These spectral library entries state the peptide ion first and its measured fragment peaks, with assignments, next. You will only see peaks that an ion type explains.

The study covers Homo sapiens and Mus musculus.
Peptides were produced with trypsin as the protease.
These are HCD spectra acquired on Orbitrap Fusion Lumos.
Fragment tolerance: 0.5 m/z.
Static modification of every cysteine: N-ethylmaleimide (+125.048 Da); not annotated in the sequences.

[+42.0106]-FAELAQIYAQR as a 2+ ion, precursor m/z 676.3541
120.17 441 immonium F
136.08 127 immonium Y
162.10 340 a_1
175.18 209 y_1
233.19 445 a_2
243.18 352 b_2-H2O
261.17 698 b_2
285.21 80 y_2-H2O
303.25 127 y_2
372.11 86 b_3-H2O
374.27 215 y_3
390.16 907 b_3
391.24 143 b_3 isotope
503.23 229 b_4
537.31 406 y_4
538.36 141 y_4 isotope
574.30 157 b_5
650.34 324 y_5
651.34 109 y_5 isotope
778.48 541 y_6
779.49 227 y_6 isotope
832.53 70 y_7-NH3
849.48 999 y_7
850.48 446 y_7 isotope
962.55 604 y_8
963.56 248 y_8 isotope
1091.63 463 y_9
1092.61 308 y_9 isotope
1162.66 105 y_10
Probability: 0.85